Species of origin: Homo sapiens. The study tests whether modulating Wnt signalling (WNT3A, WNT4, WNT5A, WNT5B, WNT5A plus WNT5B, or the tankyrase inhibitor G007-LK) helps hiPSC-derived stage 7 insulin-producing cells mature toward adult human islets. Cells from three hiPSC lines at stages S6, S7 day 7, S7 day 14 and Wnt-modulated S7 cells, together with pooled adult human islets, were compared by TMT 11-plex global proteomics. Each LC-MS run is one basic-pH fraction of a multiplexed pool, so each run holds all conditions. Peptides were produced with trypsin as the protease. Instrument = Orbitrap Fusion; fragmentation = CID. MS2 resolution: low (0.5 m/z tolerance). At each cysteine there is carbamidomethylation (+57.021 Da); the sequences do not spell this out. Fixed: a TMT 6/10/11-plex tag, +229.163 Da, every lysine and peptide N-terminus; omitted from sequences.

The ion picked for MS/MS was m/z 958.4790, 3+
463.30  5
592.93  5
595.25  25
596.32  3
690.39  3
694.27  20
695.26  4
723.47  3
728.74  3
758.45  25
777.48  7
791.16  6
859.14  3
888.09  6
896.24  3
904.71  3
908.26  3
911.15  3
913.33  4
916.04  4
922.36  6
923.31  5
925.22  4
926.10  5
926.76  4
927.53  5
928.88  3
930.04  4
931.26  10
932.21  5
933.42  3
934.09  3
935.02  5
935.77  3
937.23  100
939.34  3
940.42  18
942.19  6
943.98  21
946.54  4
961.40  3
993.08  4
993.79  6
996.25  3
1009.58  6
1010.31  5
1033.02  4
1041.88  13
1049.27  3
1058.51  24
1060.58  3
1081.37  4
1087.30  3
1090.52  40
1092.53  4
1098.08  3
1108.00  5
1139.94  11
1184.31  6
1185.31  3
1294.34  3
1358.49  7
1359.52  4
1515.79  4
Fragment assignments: 463.30 -> y2 | 690.39 -> y4 | 777.48 -> y5 | 940.42 -> y6 | 1515.79 -> y11 | 758.45 -> y11++ | 1041.88 -> y16++ | 1090.52 -> y17++ | 1139.94 -> y18++ | 595.25 -> b3 | 694.27 -> b4 | 1358.49 -> b10 | 1092.53 -> b17++ | 596.32 -> b3 M+1 | 695.26 -> b4 M+1 | 1359.52 -> b10 M+1
ID: SYDVPPPPM(ox)EPD(-h2o)HPFYSNISK (prob. 0.40) / SYDVPPP(ox)PMEPD(-h2o)HPFYSNISK (prob. 0.25) / SYDVPP(ox)PPMEPD(-h2o)HPFYSNISK (prob. 0.15)
The peaks do not settle the modification site.
Measured neutral mass: 2872.415 Da